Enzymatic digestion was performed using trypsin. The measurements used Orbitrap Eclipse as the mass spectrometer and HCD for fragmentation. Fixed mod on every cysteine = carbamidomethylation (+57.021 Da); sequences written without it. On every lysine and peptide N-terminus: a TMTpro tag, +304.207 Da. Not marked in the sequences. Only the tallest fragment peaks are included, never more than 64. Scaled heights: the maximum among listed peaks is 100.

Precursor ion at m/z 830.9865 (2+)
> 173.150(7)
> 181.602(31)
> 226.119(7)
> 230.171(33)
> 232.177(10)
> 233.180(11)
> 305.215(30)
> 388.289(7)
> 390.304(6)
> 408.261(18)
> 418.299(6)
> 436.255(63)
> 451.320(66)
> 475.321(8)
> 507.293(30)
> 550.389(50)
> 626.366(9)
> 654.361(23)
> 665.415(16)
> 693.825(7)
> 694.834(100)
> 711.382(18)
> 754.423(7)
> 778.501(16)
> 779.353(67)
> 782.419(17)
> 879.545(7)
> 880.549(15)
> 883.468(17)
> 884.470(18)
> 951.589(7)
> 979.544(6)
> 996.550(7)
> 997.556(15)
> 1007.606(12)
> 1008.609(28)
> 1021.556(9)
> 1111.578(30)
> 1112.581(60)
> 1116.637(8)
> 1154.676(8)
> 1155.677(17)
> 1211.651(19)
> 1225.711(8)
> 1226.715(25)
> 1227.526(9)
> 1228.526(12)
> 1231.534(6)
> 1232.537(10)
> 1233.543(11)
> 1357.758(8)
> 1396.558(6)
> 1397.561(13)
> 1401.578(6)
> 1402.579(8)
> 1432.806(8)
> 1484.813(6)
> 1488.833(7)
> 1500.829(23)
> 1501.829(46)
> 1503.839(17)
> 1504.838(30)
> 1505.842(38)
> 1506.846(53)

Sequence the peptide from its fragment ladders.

The precursor, m/z 830.9865 with charge state 2+, has neutral mass 1659.958 Da.

y series (read from the C-terminus; start 19.018, water plus a proton):
y1 451.320: +432.302 = K(+304.21)
y2 550.389: +99.069 = V
y3 665.415: +115.026 = D
y4 778.501: +113.086 = L/I
y5 879.545: +101.044 = T
y 1007.606: +128.061 = a gap that fits Q, or A + G (order open)
y 1154.676: +147.070 = F
y 1225.711: +71.035 = A
Between the last y ion and the whole peptide (MH+): 435.25 = M with the terminal +304.21

Here is the b series, read from the N-terminus and starting from a proton (1.007):
b1 436.255: +435.248 = M with the terminal +304.21
b2 507.293: +71.038 = A
b3 654.361: +147.068 = F
b4 711.382: +57.021 = G
b5 782.419: +71.037 = A
b6 883.468: +101.049 = T
b7 996.550: +113.082 = L/I
b8 1111.578: +115.028 = D
Last b ion to MH+ minus water: 531.38 = a gap that fits K(+304.21) + V (order open)

Calculated mass 1659.952 Da; matched peptide MAFGATLDVK. Telling L from I takes more than these masses.

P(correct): 99%
Assigned peaks:
cleaved tag	305.215
a1	408.261
b1	436.255
y1	451.320
b2	507.293
y2	550.389
a3	626.366
b3	654.361
y3	665.415
b4	711.382
a5	754.423
y4	778.501
b5	782.419
y5	879.545
b6	883.468
b6 M+1	884.470
b7	996.550
y7	1007.606
b8	1111.578
y8	1154.676
y9	1225.711